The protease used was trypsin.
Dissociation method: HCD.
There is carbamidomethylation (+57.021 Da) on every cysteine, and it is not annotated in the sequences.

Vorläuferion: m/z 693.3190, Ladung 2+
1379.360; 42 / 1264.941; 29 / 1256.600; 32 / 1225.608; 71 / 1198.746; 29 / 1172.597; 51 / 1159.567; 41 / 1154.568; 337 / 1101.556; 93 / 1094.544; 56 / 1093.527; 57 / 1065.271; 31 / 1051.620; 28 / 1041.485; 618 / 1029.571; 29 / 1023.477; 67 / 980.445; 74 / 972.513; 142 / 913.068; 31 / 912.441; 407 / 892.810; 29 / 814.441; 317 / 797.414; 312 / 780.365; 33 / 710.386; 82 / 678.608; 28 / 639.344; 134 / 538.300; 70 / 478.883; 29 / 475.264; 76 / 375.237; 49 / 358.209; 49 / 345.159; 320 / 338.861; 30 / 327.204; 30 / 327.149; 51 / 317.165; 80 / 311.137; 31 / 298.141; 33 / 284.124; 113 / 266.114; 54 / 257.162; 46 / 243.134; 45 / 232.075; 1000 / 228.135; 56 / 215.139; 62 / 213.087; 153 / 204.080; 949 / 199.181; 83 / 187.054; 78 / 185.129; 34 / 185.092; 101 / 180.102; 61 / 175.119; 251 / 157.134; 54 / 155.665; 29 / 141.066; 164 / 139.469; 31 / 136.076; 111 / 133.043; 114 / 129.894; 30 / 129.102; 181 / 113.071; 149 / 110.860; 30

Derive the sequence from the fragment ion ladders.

The precursor's neutral mass is 1384.623 Da, given m/z 693.3190 and charge 2+.

Start at 19.018 (water plus a proton) and follow the y series from the C-terminus:
y1 175.119: +156.101 = R
y3 375.237: +200.118 = a gap that fits L/I + S, or T + V (order open)
y4 538.300: +163.063 = Y
y5 639.344: +101.044 = T
y6 710.386: +71.042 = A
y7 797.414: +87.028 = S
y8 912.441: +115.027 = D
y9 1041.485: +129.044 = E
y10 1154.568: +113.083 = L/I
y11 1225.608: +71.040 = A
From: last y ion; to: whole peptide (MH+); difference: 160.02 = C(+57.02)

b series, read from the N-terminus, beginning at a proton (1.007):
b2 232.075: +231.068 = a gap that fits A + C(+57.02) (order open)
b3 345.159: +113.084 = L/I

So far the sequence reads CALEDSATY[200.118]R, with masses in place of the unread parts. L stands for leucine or isoleucine, which have the same mass.

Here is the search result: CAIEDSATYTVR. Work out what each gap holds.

- TV: calculated 200.116, observed 200.118
Whole peptide: calculated 1384.629 Da, measured 1384.623.

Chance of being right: 0.99
Assignments: 133.043 (a1+); 136.076 (immonium Y); 157.134 (internal AI-CO); 175.119 (y1+); 185.129 (internal AI); 204.080 (a2+); 215.139 (internal IE-CO); 232.075 (b2+); 243.134 (internal IE); 257.162 (y2-NH3+); 317.165 (a3+); 327.149 (b3-H2O+); 345.159 (b3+); 358.209 (y3-NH3+); 375.237 (y3+); 538.300 (y4+); 639.344 (y5+); 710.386 (y6+); 797.414 (y7+); 912.441 (y8+); 1023.477 (y9-H2O+); 1041.485 (y9+); 1154.568 (y10+); 1225.608 (y11+)